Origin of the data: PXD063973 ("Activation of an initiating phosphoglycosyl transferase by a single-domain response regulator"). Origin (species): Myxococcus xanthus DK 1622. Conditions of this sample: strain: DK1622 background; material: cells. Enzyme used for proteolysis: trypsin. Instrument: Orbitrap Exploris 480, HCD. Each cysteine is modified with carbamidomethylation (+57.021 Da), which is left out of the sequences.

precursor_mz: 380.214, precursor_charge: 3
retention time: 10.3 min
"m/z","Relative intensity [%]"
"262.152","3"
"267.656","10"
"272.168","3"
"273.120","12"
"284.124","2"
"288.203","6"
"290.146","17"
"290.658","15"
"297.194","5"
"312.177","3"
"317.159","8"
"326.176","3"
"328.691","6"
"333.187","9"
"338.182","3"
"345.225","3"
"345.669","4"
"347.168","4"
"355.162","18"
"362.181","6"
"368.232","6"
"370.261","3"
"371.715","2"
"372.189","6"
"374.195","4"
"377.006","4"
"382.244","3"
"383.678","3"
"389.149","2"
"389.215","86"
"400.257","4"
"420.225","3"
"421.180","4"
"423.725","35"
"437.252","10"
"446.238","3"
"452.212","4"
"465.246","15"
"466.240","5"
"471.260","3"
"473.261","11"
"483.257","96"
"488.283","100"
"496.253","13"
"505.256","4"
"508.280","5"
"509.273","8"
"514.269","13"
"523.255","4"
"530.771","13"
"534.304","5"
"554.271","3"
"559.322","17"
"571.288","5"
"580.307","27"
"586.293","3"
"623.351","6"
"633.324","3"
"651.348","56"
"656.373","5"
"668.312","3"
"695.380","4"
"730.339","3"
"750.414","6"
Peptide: KPAADPAVVDR
Reliability: 0.99
Modifications: none | Intensity explained: 68% | Bonds covered: 7 of 10 | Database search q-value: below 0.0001 | Protein: Pentapeptide repeat protein (MXAN_5913, Q1CZX3) | Organism: Myxococcus xanthus | Observed mass: 1137.620 Da
Ion assignments: 273.12 y2-NH3, 284.12 ADP internal, 290.15 y2, 290.66 b6++, 297.19 b3, 326.18 b7++, 328.69 y6++, 355.16 PAAD internal, 368.23 b4, 372.19 y3-NH3, 389.22 y3, 452.21 PAADP internal, 465.25 b5-H2O, 471.26 y4-NH3, 483.26 b5, 488.28 y4, 523.26 PAADPA internal, 559.32 y5, 580.31 b6, 623.35 a7, 651.35 b7, 656.37 y6, 750.41 b8